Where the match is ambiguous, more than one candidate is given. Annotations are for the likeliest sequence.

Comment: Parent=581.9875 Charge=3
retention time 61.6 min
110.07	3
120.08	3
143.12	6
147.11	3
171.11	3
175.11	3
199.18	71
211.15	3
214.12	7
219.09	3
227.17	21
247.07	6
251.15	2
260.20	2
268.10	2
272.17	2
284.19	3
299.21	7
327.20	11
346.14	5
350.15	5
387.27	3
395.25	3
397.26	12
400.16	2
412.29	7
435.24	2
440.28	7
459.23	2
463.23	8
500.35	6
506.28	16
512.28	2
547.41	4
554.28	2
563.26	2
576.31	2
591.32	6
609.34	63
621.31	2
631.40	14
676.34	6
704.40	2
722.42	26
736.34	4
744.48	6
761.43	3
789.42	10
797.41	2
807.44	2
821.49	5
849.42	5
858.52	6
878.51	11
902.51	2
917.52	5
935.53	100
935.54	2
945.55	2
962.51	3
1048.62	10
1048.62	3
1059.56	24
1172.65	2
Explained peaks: 110.07 [imm H], 199.18 [a2], 227.17 [b2], 272.17 [y2], 346.14 [int. DMV], 350.15 [int. DPH], 459.23 [int. LDMV], 506.28 [y4], 554.28 [int. PLIDD], 576.31 [p-NH3+++], 621.31 [y5], 736.34 [y6], 849.42 [y7], 962.51 [y8], 1059.56 [y9], 1172.65 [y10]
Candidate: ILDMVLPLIDDPHPR, strong, 90%
Chemical formula: C79H130N20O22S; Calculated mass: 1742.9389 Da; Cleavages seen: 9 of 14

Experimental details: The proteins had been digested by trypsin.